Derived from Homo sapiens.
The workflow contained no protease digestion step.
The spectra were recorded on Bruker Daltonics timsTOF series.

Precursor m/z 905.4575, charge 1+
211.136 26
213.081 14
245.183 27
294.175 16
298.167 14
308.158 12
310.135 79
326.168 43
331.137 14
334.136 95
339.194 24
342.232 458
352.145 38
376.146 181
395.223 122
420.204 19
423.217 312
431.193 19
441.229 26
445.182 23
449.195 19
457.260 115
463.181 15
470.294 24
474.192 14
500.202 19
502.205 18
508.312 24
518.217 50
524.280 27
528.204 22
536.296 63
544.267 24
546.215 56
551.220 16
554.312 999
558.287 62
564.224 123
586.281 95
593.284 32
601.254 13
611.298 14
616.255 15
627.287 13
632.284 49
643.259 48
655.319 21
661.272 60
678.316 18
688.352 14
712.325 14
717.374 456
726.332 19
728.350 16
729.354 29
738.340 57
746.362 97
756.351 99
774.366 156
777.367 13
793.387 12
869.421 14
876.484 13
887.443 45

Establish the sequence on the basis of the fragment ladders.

The neutral mass calculated from the precursor m/z 905.4575 and charge 1+ is 904.450 Da.

Take water plus a proton (19.018) as the start and read the y series from the C-terminus:
y2 245.183: +226.165 = maybe L/I + L/I
y3 342.232: +97.049 = P
y4 457.260: +115.028 = D
y5 554.312: +97.052 = P
y6 717.374: +163.062 = Y
MH+ minus the last y ion: 188.08 = perhaps S + T (order unknown)

b series, reading in from the N-terminus, initial value a proton (1.007):
b? 352.145: +351.138 = a gap that this step does not resolve
b? 449.195: +97.050 = P
b? 564.224: +115.029 = D
b? 661.272: +97.048 = P
b? 774.366: +113.094 = L/I
Step from the last b ion to MH+ less water: 113.08 = L/I

Together the steps give <188.08>YPDPLL, with each open stretch written as its mass. Each L may be isoleucine.

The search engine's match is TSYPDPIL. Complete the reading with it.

- TS: calculated 188.080, observed 188.08
Whole peptide: calculated 904.454 Da, measured 904.450.

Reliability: 99%
Labelled peaks:
213.081 internal-PD
245.183 y2
310.135 internal-PDP
326.168 internal-DPI
342.232 y3
352.145 b3
376.146 internal-YPD
423.217 internal-PDPI
431.193 b4-18
449.195 b4
457.260 y4
463.181 internal-SYPD
536.296 y5-18
546.215 b5-18
554.312 y5
564.224 b5
643.259 b6-18
661.272 b6
717.374 y6
746.362 a7
756.351 b7-18
774.366 b7
887.443 precursor-18